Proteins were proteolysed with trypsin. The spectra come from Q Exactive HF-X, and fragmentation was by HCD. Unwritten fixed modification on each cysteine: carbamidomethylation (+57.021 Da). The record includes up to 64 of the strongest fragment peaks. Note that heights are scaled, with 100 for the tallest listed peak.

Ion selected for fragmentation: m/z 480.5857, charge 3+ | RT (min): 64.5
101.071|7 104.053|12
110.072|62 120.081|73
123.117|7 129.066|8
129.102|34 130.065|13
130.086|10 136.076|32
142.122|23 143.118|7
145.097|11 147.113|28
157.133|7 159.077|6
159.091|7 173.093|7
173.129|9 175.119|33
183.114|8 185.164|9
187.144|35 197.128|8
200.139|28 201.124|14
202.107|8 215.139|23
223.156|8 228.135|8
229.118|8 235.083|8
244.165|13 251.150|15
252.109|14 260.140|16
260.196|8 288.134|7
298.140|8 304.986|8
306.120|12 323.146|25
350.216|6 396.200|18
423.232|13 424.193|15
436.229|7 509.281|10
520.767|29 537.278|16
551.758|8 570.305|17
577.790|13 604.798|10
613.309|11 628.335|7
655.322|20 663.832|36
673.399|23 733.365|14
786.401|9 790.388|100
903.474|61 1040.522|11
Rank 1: ITANHLGYFTFR (near certain, 99%)
Chemical formula: C68H98N18O17 | Calculated monoisotopic mass: 1438.7357 Da | Mass error: -0.3 ppm | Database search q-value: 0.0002 | Observed mass: 1438.735 Da | Residues whose order the peaks leave open: T10-F11
Peaks accounted for:
101.071|7[?] 104.053|12[?]
110.072|62[imm H] 120.081|73[imm F]
123.117|7[?] 129.066|8[?]
129.102|34[?] 130.065|13[?]
130.086|10[?] 136.076|32[imm Y]
142.122|23[?] 143.118|7[?]
145.097|11[internal TA-CO] 147.113|28[?]
157.133|7[?] 159.077|6[?]
159.091|7[?] 173.093|7[internal TA]
173.129|9[?] 175.119|33[y1]
183.114|8[?] 185.164|9[?]
187.144|35[a2] 197.128|8[b2-H2O]
200.139|28[?] 201.124|14[?]
202.107|8[?] 215.139|23[b2]
223.156|8[internal HL-CO] 228.135|8[?]
229.118|8[?] 235.083|8[?]
244.165|13[?] 251.150|15[internal HL]
252.109|14[internal NH] 260.140|16[b5-H2O++]
260.196|8[?] 288.134|7[?]
298.140|8[?] 304.986|8[?]
306.120|12[?] 323.146|25[internal ANH]
350.216|6[?] 396.200|18[?]
423.232|13[y3] 424.193|15[internal TANH]
436.229|7[internal ANHL] 509.281|10[a5]
520.767|29[y8++] 537.278|16[b5]
551.758|8[?] 570.305|17[y4]
577.790|13[y9++] 604.798|10[y10-NH3++]
613.309|11[y10++] 628.335|7[?]
655.322|20[y11-NH3++] 663.832|36[y11++]
673.399|23[?] 733.365|14[y5]
786.401|9[?] 790.388|100[y6]
903.474|61[y7] 1040.522|11[y8]